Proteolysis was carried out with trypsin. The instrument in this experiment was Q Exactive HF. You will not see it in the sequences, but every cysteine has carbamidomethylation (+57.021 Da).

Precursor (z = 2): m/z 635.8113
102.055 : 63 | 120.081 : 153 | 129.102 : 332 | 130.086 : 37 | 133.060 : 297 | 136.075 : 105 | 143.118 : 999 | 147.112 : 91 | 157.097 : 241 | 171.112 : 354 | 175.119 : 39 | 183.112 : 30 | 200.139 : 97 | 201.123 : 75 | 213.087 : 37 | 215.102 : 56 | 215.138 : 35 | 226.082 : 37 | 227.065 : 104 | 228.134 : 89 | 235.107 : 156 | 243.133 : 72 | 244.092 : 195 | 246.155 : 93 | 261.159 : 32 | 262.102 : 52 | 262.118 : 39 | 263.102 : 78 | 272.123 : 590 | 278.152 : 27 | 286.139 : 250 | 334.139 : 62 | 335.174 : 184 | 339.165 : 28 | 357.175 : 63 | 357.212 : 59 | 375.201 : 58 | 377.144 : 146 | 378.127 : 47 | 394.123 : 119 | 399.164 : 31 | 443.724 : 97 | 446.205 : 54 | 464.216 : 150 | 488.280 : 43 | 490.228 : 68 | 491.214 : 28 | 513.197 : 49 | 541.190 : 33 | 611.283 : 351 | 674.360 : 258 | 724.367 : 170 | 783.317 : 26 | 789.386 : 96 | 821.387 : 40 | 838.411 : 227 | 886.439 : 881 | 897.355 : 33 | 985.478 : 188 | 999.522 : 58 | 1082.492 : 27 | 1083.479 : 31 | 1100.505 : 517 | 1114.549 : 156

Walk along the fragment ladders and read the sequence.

The neutral mass is 1269.608 Da for the 2+ precursor at m/z 635.8113.

y ions in order from the C-terminus, measured from water plus a proton (19.018):
y1 147.112: +128.094 = K
y2 278.152: +131.040 = M
y3 335.174: +57.022 = G
y4 464.216: +129.042 = E
y5 611.283: +147.067 = F
y6 724.367: +113.084 = L/I
y7 838.411: +114.044 = N
y8 985.478: +147.067 = F
y9 1100.505: +115.027 = D
Subtract the last y ion from the whole peptide (MH+): 170.11 = a gap (could be A + V, or G + L/I, in either order)

In the b series, reading runs from the N-terminus and begins at a proton (1.007):
b2 171.112: +170.105 = a gap (could be A + V, or G + L/I, in either order)
b3 286.139: +115.027 = D

So far the sequence reads <gap 170.105>DFNLFEGMK, with masses in place of the unread parts. L = Leu or Ile.

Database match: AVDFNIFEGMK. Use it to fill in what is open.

AV weighs 170.106, for the gap of 170.105.
Its calculated mass is 1269.606 Da, and the precursor gives 1269.608.

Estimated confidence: 99%
Interpreted peaks:
- a2, 143.118
- y9, 1100.505
- b2, 171.112
- y5, 611.283
- y1-18, 129.102
- b3, 286.139
- y7, 838.411
- y8, 985.478
- y3, 335.174
- y6, 724.367
- internal DF-28, 235.107
- imm. F, 120.081
- y4, 464.216
- internal DFN, 377.144
- internal NI-28, 200.139
- b7-18, 789.386
- y1, 147.112
- internal NI, 228.134
- internal DF, 263.102
- internal DFNI, 490.228
- imm. E, 102.055
- internal FEG, 334.139
- internal FNI, 375.201
- internal VD, 215.102
- y4-18, 446.205
- y7-17, 821.387
- internal FN, 262.118
- y1-17, 130.086
- internal IF, 261.159
- y9-17, 1083.479
- y2, 278.152
- y9-18, 1082.492